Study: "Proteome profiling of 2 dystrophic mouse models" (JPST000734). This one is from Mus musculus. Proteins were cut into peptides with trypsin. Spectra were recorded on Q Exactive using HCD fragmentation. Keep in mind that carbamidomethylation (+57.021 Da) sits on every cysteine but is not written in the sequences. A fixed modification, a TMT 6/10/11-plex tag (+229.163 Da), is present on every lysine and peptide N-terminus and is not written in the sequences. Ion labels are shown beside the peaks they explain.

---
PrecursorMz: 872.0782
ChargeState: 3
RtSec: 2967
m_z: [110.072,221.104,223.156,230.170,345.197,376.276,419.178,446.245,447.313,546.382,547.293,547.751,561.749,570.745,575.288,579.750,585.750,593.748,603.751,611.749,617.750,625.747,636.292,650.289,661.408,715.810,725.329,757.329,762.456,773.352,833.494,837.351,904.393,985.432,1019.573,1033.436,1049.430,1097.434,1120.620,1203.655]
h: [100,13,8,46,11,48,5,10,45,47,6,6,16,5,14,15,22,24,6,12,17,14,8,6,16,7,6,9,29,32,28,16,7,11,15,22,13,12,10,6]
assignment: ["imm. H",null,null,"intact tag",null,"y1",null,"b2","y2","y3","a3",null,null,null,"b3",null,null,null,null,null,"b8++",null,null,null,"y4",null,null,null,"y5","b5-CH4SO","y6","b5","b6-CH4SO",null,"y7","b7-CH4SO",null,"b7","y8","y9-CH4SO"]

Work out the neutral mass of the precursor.
2613.213 Da, the result of (m/z minus 1.00728) times 3.

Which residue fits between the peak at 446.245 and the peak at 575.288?
The residue matching the gap of 129.043 is glutamate (E), residue mass 129.043.

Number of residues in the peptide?
18 residues long.

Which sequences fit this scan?
SEEM(+15.99)DMEHIM(+15.99)TWATDVAK
Reliability: 95%

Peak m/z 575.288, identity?
m/z 575.288 is b3: the first 3 residues (SEE), charge 1+.

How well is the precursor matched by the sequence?
From the calculated m/z, 872.0795, an error of -1.5 ppm follows.

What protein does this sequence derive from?
Mitogen-activated protein kinase kinase kinase 20 (Map3k20, Q9ESL4), residues 99 to 116.

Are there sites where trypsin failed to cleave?
None present.